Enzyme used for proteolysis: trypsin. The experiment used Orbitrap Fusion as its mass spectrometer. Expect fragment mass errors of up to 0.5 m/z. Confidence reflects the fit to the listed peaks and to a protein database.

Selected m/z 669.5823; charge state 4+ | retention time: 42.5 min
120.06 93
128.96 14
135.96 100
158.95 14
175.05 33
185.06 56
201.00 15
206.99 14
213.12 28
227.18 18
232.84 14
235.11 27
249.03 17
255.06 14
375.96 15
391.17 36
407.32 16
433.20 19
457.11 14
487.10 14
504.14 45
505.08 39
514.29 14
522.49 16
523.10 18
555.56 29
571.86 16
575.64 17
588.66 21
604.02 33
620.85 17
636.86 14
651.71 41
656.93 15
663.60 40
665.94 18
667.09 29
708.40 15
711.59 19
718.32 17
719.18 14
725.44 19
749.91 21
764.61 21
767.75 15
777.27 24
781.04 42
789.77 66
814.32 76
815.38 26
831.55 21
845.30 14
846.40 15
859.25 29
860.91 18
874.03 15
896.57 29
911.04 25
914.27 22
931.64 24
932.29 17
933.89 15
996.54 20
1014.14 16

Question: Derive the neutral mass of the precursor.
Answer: 2674.300 Da, the result of (m/z minus 1.00728) times 4.

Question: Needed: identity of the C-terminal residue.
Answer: R, that is, arginine.

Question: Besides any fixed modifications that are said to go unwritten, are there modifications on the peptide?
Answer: Negative.

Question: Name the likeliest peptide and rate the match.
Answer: VLYIDIDVHHGDGVQEAFYLTDR
Est. probability: 0.99

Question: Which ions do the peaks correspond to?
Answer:
135.96 → Imm-Y
120.06 → Imm-F
814.32 → y6
185.06 → a2
504.14 → y4
391.17 → y3
175.05 → y1
667.09 → y5
213.12 → b2
815.38 → y6 iso1
931.64 → b17^2+ or b8
831.55 → b15^2+
571.86 → y9^2+
767.75 → b14^2+ or y20^3+

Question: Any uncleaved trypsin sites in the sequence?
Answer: None.

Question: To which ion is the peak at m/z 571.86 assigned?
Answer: The signal at m/z 571.86 is annotated y9^2+: the last 9 residues (QEAFYLTDR), charge 2+.